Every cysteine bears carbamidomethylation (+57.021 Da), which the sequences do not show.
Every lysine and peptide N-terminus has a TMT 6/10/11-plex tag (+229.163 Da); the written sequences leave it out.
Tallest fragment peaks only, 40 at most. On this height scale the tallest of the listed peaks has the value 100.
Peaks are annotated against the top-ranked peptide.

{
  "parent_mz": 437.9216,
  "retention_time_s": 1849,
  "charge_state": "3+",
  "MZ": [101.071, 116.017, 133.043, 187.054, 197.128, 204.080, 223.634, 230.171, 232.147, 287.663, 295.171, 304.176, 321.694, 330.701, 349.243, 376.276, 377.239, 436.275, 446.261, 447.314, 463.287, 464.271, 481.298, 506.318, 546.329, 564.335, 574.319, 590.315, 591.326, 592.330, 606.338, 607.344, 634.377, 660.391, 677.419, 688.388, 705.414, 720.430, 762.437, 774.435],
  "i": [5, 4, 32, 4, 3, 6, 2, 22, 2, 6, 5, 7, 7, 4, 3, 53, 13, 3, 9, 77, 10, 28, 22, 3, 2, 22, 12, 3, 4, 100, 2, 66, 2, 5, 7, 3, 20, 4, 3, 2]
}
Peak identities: 376.276 -> y1 +K, 447.314 -> y2 +A, 607.344 -> y3 +C, 304.176 -> y3^2, 720.430 -> y4 +I, 377.239 -> b1 +F, 464.271 -> b2 +S, 592.330 -> b3 +Q, 705.414 -> b4 +I, 590.315 -> y3-17, 446.261 -> b2-18, 574.319 -> b3-18, 688.388 -> b4-17, 349.243 -> a1, 436.275 -> a2, 564.335 -> a3, 677.419 -> a4, 101.071 -> imm Q, 133.043 -> imm C(cam), 230.171 -> intact tag
Possible identities: {"FSQICAK": "99%"}
Modified residues: only the fixed ones | Elemental formula: C53[13C]8H100N12[15N]2O15S | Monoisotopic mass: 1310.7422 Da | Error: +0.6 ppm | Matched intensity: 83% | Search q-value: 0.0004 | Protein: ATP synthase F(1) complex subunit epsilon, mitochondrial (Atp5f1e, P56382) | Position in protein: 15-21 | Taxon: Mus musculus | Measured neutral mass: 1310.743 Da

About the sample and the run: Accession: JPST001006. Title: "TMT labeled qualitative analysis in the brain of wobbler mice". The material is from Mus musculus. Brain proteins digested, TMT-labelled, pooled, high-pH reversed-phase fractionated; LC-MS/MS on Q Exactive. Digestion protease: trypsin. The spectra were recorded on Q Exactive.